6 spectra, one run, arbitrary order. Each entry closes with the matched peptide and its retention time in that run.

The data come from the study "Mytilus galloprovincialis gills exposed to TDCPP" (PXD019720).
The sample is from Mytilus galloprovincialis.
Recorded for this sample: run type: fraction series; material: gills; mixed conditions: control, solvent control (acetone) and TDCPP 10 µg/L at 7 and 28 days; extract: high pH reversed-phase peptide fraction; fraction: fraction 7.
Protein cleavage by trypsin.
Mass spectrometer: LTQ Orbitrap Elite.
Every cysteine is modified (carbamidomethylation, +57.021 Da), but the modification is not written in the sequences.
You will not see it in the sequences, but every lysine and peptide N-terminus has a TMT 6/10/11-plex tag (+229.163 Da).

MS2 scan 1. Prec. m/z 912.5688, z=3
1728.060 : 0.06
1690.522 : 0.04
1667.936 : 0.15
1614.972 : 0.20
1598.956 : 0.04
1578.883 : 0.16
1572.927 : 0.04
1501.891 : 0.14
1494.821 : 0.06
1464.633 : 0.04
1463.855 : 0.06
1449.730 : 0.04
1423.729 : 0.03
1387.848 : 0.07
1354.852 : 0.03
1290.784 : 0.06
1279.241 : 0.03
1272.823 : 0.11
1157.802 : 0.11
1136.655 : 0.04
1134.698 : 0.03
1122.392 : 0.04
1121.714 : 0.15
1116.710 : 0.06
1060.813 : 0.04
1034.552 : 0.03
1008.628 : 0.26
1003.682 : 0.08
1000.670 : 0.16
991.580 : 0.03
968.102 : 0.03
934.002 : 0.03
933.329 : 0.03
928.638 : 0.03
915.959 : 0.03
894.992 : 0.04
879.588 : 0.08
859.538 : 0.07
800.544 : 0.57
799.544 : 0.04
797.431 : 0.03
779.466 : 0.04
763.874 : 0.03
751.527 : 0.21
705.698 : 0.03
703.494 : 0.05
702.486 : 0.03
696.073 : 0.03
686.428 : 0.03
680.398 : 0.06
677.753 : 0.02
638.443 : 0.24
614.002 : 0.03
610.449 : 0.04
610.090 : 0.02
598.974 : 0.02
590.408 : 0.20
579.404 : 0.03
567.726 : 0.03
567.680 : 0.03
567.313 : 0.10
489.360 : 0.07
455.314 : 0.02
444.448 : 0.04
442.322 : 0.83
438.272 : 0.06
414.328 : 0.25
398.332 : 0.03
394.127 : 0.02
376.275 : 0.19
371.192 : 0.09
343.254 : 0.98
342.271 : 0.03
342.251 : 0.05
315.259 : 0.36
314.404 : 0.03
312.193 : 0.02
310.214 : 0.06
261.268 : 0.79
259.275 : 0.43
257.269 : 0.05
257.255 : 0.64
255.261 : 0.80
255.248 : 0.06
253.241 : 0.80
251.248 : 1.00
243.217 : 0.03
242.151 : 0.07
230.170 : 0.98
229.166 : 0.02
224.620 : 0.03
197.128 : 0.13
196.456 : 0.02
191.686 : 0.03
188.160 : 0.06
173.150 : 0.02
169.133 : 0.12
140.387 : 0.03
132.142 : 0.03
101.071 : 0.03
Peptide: LVPVLQELLNDDKPLTIK (confidence 0.99)
Fragment annotation: 376.275 [y1], 489.360 [y2], 590.408 [y3], 703.494 [y4], 800.544 [y5], 1157.802 [y6], 579.404 [y6(2+)], 1272.823 [y7], 1387.848 [y8], 1501.891 [y9], 1614.972 [y10], 1728.060 [y11], 343.254 [b1], 442.322 [b2], 638.443 [b4], 751.527 [b5], 879.588 [b6], 1008.628 [b7], 1121.714 [b8], 1463.855 [b11], 1578.883 [b12], 315.259 [a1], 414.328 [a2], 610.449 [a4], 310.214 [internal PVL], 312.193 [internal PLT], 371.192 [internal LQE], 438.272 [internal PVLQ], 567.313 [internal PVLQE], 680.398 [internal PVLQEL], 101.071 [imm(Q)], 230.170 [intact tag]
Eluted at 219.5 min

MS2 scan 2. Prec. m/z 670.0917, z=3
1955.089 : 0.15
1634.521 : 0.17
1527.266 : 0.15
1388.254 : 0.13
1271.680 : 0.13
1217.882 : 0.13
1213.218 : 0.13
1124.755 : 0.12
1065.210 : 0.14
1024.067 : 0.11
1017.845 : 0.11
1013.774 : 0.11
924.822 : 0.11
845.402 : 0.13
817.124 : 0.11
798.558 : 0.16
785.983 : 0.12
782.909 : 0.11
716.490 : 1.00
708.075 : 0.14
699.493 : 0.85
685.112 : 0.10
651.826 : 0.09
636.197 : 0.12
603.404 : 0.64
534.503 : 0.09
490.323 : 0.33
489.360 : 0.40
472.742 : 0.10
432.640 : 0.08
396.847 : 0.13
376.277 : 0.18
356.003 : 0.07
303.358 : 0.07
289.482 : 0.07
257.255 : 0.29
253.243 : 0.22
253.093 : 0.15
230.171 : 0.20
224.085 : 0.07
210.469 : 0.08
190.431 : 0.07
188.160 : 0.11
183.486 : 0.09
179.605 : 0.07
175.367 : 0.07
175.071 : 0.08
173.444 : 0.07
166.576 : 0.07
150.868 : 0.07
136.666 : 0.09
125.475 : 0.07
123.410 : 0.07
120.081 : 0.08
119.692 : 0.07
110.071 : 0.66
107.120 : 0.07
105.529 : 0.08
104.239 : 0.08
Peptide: IFLIHDLEVPLLK (confidence 0.99)
Fragment annotation: 376.277 [y1], 489.360 [y2], 699.493 [y4], 798.558 [y5], 490.323 [b2], 603.404 [b3], 716.490 [b4], 253.093 [internal HD], 110.071 [imm(H)], 120.081 [imm(F)], 230.171 [intact tag]
Eluted at 202.2 min

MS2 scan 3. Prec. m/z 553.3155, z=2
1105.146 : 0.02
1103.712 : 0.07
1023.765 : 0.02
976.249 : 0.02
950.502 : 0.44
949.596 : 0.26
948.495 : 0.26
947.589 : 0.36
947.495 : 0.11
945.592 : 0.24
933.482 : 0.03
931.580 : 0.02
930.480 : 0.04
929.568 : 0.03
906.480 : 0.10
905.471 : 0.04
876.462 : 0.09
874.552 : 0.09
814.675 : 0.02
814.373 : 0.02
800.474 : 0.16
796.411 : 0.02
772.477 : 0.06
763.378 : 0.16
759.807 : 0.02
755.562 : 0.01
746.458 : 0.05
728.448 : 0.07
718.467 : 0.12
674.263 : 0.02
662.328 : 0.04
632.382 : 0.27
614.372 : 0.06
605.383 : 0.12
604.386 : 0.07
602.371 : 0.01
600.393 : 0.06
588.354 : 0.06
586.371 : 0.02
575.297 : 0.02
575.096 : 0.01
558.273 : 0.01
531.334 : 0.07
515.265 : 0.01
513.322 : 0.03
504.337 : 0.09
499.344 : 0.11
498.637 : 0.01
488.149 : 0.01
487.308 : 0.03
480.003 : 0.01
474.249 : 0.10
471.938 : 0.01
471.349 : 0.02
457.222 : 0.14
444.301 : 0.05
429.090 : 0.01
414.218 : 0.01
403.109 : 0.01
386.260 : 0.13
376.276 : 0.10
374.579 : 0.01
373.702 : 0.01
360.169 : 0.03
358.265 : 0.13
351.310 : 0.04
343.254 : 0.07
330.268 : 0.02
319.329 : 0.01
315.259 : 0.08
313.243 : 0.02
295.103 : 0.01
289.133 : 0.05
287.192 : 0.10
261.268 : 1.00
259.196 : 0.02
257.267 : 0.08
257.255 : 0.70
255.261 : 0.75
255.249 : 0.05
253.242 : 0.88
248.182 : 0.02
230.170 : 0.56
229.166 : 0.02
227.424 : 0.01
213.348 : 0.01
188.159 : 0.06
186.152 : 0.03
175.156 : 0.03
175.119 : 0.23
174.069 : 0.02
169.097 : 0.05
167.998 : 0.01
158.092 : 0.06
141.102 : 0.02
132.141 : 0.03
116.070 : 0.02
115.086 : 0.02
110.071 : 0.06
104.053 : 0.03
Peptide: LTSTPAMR (confidence 0.99)
Fragment annotation: 175.119 [y1], 474.249 [y4], 575.297 [y5], 662.328 [y6], 763.378 [y7], 343.254 [b1], 444.301 [b2], 531.334 [b3], 632.382 [b4], 800.474 [b6], 158.092 [y1-17], 289.133 [y2-17], 360.169 [y3-17], 457.222 [y4-17], 558.273 [y5-17], 513.322 [b3-18], 614.372 [b4-18], 315.259 [a1], 604.386 [a4], 772.477 [a6], 104.053 [imm(M)], 230.170 [intact tag]
Eluted at 71.7 min

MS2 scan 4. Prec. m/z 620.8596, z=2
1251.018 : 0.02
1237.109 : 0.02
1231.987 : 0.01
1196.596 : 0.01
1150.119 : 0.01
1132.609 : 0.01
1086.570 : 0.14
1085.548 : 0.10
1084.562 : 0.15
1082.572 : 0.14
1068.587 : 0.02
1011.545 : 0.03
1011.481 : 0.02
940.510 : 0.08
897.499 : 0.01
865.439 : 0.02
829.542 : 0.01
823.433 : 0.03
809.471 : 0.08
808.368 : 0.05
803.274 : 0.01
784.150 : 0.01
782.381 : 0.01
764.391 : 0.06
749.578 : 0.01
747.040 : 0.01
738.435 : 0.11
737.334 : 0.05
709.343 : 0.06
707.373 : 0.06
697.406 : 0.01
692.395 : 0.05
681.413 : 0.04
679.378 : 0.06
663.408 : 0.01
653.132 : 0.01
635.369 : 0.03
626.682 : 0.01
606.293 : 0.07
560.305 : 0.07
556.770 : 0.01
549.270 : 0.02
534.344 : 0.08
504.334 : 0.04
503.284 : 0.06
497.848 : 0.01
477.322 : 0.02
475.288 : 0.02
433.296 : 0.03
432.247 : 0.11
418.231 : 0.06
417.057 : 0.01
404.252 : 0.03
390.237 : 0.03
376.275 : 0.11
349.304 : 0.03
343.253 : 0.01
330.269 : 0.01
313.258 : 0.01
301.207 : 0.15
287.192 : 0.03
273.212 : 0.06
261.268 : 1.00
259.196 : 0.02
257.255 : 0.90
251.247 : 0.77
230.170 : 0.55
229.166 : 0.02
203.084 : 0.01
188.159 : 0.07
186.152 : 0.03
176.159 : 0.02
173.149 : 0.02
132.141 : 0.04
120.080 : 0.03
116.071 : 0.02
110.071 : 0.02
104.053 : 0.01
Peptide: AMAGFGTK (confidence 0.99)
Fragment annotation: 376.275 [y1], 477.322 [y2], 534.344 [y3], 681.413 [y4], 738.435 [y5], 809.471 [y6], 940.510 [y7], 301.207 [b1], 432.247 [b2], 503.284 [b3], 560.305 [b4], 707.373 [b5], 764.391 [b6], 865.439 [b7], 663.408 [y4-18], 273.212 [a1], 404.252 [a2], 475.288 [a3], 679.378 [a5], 104.053 [imm(M)], 120.080 [imm(F)], 230.170 [intact tag]
Eluted at 95.6 min

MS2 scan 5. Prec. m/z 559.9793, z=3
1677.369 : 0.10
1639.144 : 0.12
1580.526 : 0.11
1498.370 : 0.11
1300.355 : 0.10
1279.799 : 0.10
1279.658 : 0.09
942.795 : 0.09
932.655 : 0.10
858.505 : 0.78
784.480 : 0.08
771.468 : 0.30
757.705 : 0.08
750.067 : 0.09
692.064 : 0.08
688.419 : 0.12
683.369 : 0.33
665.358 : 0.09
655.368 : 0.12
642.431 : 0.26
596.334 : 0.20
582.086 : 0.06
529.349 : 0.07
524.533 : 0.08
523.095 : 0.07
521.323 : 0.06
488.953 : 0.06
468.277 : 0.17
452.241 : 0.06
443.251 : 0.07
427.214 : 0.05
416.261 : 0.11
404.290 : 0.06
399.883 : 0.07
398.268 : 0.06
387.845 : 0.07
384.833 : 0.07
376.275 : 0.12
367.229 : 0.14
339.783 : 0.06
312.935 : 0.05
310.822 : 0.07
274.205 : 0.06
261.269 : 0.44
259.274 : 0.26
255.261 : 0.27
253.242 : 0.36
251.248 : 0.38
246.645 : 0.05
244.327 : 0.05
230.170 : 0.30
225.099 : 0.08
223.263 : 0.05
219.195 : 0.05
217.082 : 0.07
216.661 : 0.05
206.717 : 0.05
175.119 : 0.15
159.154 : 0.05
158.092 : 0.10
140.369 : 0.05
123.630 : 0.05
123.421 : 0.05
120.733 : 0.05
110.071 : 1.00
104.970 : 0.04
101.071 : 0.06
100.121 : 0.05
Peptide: HTQSHSELIQLR (confidence 0.99)
Fragment annotation: 175.119 [y1], 416.261 [y3], 529.349 [y4], 642.431 [y5], 771.468 [y6], 858.505 [y7], 367.229 [b1], 468.277 [b2], 596.334 [b3], 683.369 [b4], 158.092 [y1-17], 665.358 [b4-18], 655.368 [a4], 443.251 [internal SELI], 101.071 [imm(Q)], 110.071 [imm(H)], 230.170 [intact tag]
Eluted at 45.3 min

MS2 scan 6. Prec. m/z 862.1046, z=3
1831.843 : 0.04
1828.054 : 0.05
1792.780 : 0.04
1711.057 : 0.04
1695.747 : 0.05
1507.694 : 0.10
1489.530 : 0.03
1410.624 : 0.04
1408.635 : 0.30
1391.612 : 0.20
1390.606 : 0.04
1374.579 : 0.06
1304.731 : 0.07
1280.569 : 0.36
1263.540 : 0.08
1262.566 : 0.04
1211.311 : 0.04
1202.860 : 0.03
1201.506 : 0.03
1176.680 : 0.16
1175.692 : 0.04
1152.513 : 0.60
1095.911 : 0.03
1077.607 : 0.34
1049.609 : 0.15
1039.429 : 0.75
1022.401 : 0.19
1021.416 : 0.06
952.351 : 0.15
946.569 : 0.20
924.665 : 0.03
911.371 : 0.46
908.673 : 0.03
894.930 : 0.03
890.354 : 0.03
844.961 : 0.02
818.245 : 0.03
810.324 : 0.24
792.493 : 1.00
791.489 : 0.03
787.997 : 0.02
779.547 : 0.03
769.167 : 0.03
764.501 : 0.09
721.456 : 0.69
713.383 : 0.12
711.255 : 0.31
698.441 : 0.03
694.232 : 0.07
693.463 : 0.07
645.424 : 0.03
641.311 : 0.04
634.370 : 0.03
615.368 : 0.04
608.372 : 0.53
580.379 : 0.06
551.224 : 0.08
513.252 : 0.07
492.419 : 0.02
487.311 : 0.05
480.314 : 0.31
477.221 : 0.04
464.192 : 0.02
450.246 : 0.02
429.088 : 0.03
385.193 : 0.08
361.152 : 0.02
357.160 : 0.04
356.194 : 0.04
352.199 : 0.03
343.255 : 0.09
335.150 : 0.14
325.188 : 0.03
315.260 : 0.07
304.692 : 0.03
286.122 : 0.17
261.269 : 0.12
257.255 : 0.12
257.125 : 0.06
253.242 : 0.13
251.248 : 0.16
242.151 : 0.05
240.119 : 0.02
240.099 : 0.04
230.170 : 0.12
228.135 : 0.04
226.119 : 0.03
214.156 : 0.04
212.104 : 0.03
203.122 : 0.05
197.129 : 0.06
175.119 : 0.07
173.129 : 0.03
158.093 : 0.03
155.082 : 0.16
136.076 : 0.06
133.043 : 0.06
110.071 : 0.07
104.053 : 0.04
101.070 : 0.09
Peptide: IHQLAPGMVQQIQTVCSECR (confidence 0.99)
Fragment annotation: 175.119 [y1], 335.150 [y2], 464.192 [y3], 551.224 [y4], 711.255 [y5], 810.324 [y6], 911.371 [y7], 1039.429 [y8], 1152.513 [y9], 1280.569 [y10], 1408.635 [y11], 1507.694 [y12], 1695.747 [y14], 343.255 [b1], 480.314 [b2], 608.372 [b3], 304.692 [b3(2+)], 721.456 [b4], 792.493 [b5], 946.569 [b7], 1077.607 [b8], 1176.680 [b9], 1304.731 [b10], 158.093 [y1-17], 694.232 [y5-17], 1021.416 [y8-18], 1022.401 [y8-17], 1262.566 [y10-18], 1263.540 [y10-17], 1391.612 [y11-17], 315.260 [a1], 580.379 [a3], 693.463 [a4], 764.501 [a5], 1049.609 [a8], 155.082 [internal PG], 214.156 [internal QL-28], 226.119 [internal APG], 228.135 [internal VQ], 242.151 [internal QL], 257.125 [internal QQ], 286.122 [internal PGM], 356.194 [internal VQQ], 357.160 [internal APGM], 361.152 [internal TVC], 385.193 [internal PGMV], 450.246 [internal HQLA], 513.252 [internal PGMVQ], 641.311 [internal PGMVQQ], 101.070 [imm(Q)], 104.053 [imm(M)], 110.071 [imm(H)], 133.043 [imm(C(cam))], 230.170 [intact tag]
Eluted at 124.3 min